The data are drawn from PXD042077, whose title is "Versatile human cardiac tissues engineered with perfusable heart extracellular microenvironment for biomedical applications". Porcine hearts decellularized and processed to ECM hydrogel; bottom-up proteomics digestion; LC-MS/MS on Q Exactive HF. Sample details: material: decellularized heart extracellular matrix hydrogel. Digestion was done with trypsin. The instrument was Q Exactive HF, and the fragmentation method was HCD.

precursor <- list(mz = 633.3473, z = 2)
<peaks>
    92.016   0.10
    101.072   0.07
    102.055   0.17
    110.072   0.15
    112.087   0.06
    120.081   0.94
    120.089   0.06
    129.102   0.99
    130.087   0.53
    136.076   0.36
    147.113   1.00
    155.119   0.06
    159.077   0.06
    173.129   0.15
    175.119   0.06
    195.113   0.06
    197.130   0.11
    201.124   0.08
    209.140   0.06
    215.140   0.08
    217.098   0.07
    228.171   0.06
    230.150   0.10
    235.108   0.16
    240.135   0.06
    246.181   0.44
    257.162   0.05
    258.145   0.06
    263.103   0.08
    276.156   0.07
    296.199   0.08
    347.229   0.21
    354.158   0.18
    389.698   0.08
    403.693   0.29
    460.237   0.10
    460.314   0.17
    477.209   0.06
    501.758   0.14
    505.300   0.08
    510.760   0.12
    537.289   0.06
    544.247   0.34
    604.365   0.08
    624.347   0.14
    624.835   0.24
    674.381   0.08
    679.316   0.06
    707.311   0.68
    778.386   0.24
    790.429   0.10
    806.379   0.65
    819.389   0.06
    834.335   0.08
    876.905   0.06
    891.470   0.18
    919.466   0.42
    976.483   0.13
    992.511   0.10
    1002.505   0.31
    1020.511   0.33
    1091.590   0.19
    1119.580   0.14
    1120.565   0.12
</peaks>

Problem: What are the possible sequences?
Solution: RDSGQYVLTVK (prob. 99%)

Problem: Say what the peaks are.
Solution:
- 101.07: Imm-Q
- 112.09: Imm-R-NH3
- 129.10: y1-H2O
- 130.09: y1-NH3
- 136.08: Imm-Y
- 147.11: y1
- 173.13: internal-TV-CO
- 197.13: internal-LT-H2O
- 201.12: internal-TV
- 215.14: internal-LT
- 228.17: y2-H2O
- 246.18: y2
- 347.23: y3
- 354.16: b6++
- 403.69: b7++
- 460.24: b8++
- 460.31: y4
- 501.76: b9-H2O++
- 510.76: b9++
- 544.25: b5
- 624.35: precursor-H2O++
- 624.84: precursor-NH3++
- 679.32: a6
- 707.31: b6
- 778.39: a7
- 806.38: b7
- 891.47: a8
- 919.47: b8
- 992.51: a9
- 1002.51: b9-H2O
- 1020.51: b9
- 1091.59: a10
- 1119.58: b10

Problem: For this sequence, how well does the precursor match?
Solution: The error is +2.0 ppm, given a calculated m/z of 633.3461.